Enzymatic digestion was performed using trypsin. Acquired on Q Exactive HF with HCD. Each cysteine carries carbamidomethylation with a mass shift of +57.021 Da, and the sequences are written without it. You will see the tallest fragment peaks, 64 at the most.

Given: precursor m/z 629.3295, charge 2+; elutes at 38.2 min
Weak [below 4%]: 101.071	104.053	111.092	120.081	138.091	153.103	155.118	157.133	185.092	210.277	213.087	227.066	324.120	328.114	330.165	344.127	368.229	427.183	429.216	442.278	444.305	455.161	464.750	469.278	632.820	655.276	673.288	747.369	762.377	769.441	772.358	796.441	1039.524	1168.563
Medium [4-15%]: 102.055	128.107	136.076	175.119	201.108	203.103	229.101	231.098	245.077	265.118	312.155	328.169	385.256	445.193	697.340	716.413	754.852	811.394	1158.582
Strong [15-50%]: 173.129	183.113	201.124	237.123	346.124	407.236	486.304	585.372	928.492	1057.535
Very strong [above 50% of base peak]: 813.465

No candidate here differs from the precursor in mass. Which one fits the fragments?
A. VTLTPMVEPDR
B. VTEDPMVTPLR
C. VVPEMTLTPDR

Choice B, VTEDPMVTPLR. How many b and y ions match? 4 for A, 16 for B and 2 for C.

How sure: 0.99
Peaks accounted for: 102.055 -> E immonium, 104.053 -> M immonium, 173.129 -> a2, 175.119 -> y1, 183.113 -> b2-H2O, 185.092 -> int. DP-CO, 201.108 -> int. PM-CO, 201.124 -> b2, 203.103 -> int. TE-CO, 213.087 -> int. DP, 227.066 -> int. ED-H2O, 229.101 -> int. PM, 231.098 -> int. TE, 245.077 -> int. ED, 312.155 -> b3-H2O, 328.114 -> int. TED-H2O, 328.169 -> int. PMV, 330.165 -> b3, 344.127 -> int. DPM, 346.124 -> int. TED, 368.229 -> y3-NH3, 385.256 -> y3, 407.236 -> y7^2+, 427.183 -> b4-H2O, 429.216 -> int. PMVT, 445.193 -> b4, 464.750 -> y8^2+, 469.278 -> y4-NH3, 486.304 -> y4, 585.372 -> y5, 655.276 -> b6-H2O, 673.288 -> b6, 716.413 -> y6, 772.358 -> b7, 796.441 -> y7-NH3, 813.465 -> y7, 928.492 -> y8, 1039.524 -> y9-H2O, 1057.535 -> y9, 1158.582 -> y10